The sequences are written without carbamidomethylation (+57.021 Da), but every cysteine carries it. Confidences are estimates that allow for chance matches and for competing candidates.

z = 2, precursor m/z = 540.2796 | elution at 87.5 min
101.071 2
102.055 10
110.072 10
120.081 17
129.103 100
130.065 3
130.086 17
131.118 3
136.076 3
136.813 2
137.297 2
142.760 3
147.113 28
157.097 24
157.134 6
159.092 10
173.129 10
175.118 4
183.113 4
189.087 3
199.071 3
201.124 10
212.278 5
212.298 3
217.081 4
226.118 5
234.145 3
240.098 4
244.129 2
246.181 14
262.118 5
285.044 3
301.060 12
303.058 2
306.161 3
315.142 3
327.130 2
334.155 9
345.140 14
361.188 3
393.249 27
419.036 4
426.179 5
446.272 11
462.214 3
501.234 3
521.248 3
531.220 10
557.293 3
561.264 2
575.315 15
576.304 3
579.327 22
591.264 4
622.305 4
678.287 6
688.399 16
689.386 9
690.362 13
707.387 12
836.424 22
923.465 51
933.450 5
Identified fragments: {"147.113": "y_1", "246.181": "y_2", "393.249": "y_3", "579.327": "y_4", "707.387": "y_5", "836.424": "y_6", "923.465": "y_7", "157.097": "b_1", "244.129": "b_2", "501.234": "b_4", "933.450": "b_7", "130.086": "y_1-NH3", "690.362": "y_5-NH3", "226.118": "b_2-H2O", "129.103": "a_1", "189.087": "int(SE-CO)", "199.071": "int(SE-H2O)", "217.081": "int(SE)", "306.161": "int(WF-CO)", "327.130": "int(SEQ-H2O)", "334.155": "int(WF)", "345.140": "int(SEQ)", "462.214": "int(QWF)", "531.220": "int(SEQW)", "101.071": "imm(Q)", "102.055": "imm(E)", "120.081": "imm(F)", "159.092": "imm(W)"}
Putative peptide: [+43.0058]-LSEQWFVK
Posterior probability: 90%
Modified residues: carbamylation on the N-terminus
Explained intensity: 70%
Bond coverage: 7 of 7
Precursor neutral mass: 1078.545 Da

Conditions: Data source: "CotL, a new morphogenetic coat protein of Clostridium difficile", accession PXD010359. The sample was taken from Clostridioides difficile 630. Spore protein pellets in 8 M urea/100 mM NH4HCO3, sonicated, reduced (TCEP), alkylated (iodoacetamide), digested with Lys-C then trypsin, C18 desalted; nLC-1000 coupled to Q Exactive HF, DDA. Protease: trypsin. The measurements used Q Exactive HF as the mass spectrometer and HCD for fragmentation.